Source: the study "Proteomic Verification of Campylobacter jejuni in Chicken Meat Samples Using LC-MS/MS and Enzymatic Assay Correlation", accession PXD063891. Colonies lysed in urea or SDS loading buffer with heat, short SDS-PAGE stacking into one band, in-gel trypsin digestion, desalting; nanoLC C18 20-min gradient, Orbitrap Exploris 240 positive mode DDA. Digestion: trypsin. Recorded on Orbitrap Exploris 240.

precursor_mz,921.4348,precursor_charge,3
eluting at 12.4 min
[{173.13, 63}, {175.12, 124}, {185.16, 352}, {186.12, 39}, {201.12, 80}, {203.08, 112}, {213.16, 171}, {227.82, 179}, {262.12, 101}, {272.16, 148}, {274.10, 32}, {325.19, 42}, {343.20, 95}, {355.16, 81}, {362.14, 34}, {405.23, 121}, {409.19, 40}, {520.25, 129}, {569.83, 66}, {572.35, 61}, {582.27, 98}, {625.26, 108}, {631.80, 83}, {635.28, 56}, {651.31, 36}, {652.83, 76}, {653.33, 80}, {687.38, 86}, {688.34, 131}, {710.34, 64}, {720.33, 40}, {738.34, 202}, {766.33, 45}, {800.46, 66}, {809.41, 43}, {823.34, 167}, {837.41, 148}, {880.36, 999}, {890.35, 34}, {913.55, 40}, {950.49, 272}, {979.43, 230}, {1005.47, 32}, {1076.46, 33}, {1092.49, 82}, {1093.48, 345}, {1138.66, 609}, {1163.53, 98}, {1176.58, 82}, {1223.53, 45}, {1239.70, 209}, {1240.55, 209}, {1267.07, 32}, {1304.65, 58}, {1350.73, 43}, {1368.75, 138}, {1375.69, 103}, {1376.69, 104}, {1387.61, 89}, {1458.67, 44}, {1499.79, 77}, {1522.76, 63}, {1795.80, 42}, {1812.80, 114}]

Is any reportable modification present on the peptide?
Modifications to report: none.

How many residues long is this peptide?
25 amino acid residues.

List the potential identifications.
IVSGEVDHIPEQAFFNVGGMDDVMR (0.99)

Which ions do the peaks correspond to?
175.12 (y1), 185.16 (a2), 213.16 (b2), 262.12 (int. FN), 274.10 (int. SGE), 355.16 (int. PEQ), 405.23 (y3), 409.19 (int. FFN), 520.25 (y4), 635.28 (y5), 652.83 (b12^2), 653.33 (b12^2 13C), 688.34 (b13^2), 720.33 (int. PEQAFF), 766.33 (y6), 809.41 (a8), 823.34 (y7), 837.41 (b8), 880.36 (y8), 950.49 (b9), 979.43 (y9), 1093.48 (y10), 1176.58 (b11), 1240.55 (y11), 1267.07 (y23-NH3^2), 1304.65 (b12), 1375.69 (b13), 1376.69 (b13 13C), 1387.61 (y12), 1522.76 (b14), 1812.80 (y16)

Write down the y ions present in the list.
y1, y3, y4, y5, y6, y7, y8, y9, y10, y11, y12 and y16.

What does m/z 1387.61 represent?
The ion at m/z 1387.61 is y12, corresponding to the last 12 residues (FFNVGGMDDVMR), charge 1+.

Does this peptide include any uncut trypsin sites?
No.

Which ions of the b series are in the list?
b2, b8, b9, b11, b12, b13 and b14.